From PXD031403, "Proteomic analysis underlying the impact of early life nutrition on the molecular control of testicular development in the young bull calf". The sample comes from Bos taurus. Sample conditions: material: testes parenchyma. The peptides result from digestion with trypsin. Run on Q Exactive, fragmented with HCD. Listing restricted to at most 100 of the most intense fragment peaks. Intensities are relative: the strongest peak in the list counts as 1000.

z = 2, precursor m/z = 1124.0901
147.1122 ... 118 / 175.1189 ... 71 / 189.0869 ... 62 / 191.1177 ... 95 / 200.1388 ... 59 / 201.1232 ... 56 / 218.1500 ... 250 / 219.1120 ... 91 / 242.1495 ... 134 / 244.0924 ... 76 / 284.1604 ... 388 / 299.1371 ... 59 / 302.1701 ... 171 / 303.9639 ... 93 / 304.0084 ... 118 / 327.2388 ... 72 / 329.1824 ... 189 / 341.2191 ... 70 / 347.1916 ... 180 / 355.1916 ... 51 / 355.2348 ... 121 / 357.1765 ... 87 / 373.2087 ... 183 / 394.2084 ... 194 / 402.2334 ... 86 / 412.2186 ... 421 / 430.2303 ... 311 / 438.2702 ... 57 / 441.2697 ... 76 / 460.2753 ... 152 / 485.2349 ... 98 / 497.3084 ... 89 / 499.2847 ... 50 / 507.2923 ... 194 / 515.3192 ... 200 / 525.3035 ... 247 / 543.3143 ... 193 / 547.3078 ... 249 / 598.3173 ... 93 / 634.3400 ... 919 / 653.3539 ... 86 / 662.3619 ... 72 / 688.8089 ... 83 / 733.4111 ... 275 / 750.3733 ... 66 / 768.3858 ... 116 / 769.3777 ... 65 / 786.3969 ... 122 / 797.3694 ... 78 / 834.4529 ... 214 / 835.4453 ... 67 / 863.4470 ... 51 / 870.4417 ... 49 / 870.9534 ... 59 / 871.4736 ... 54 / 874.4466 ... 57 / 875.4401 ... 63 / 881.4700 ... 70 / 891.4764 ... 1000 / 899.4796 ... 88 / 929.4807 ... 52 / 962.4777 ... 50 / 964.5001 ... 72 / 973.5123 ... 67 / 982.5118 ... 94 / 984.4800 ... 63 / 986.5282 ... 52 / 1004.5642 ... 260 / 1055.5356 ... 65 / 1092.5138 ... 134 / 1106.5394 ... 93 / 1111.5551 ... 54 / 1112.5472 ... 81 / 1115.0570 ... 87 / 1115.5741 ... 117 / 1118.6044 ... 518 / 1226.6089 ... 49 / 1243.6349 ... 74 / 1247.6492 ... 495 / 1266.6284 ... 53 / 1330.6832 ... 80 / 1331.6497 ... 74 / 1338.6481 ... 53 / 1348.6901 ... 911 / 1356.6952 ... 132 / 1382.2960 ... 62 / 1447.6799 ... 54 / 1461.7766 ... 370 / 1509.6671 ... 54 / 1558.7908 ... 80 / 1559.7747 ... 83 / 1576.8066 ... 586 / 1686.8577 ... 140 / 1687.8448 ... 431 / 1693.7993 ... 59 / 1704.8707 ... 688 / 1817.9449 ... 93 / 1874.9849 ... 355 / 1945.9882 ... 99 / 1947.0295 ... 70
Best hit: STIAGIQDLTENLGTVSSLEAK - firm
Formula: C95H163N25O37 | Mass error: +0.7 ppm | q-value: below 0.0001 | From protein: Nesprin-2 (SYNE2, F1MF78) | Residues: 3312-3333 | Organism: Bos taurus | Measured neutral mass: 2246.166 Da | Stretches of unproven order: S1-T2
Fragment matches:
147.1122 y1+
218.1500 y2+
347.1916 y3+
460.2753 y4+
547.3078 y5+
634.3400 y6+
733.4111 y7+
834.4529 y8+
891.4764 y9+
1004.5642 y10+
1118.6044 y11+
1247.6492 y12+
1348.6901 y13+
1461.7766 y14+
1576.8066 y15+
1704.8707 y16+
1817.9449 y17+
1874.9849 y18+
1945.9882 y19+
973.5123 y19++
189.0869 b2+
302.1701 b3+
373.2087 b4+
430.2303 b5+
543.3143 b6+
786.3969 b8+
899.4796 b9+
1356.6952 b13+
200.1388 y2-H2O+
201.1232 y2-NH3+
329.1824 y3-H2O+
874.4466 y9-NH3+
1330.6832 y13-H2O+
1331.6497 y13-NH3+
1558.7908 y15-H2O+
1559.7747 y15-NH3+
1686.8577 y16-H2O+
1687.8448 y16-NH3+
929.4807 y18-NH3++
964.5001 y19-H2O++
284.1604 b3-H2O+
355.1916 b4-H2O+
412.2186 b5-H2O+
525.3035 b6-H2O+
653.3539 b7-H2O+
768.3858 b8-H2O+
769.3777 b8-NH3+
881.4700 b9-H2O+
982.5118 b10-H2O+
1111.5551 b11-H2O+
1112.5472 b11-NH3+
402.2334 a5+
515.3192 a6+
1115.5741 precursor-NH3++
242.1495 internal-IQ
244.0924 internal-QD
355.2348 internal-IAGI
357.1765 internal-IQD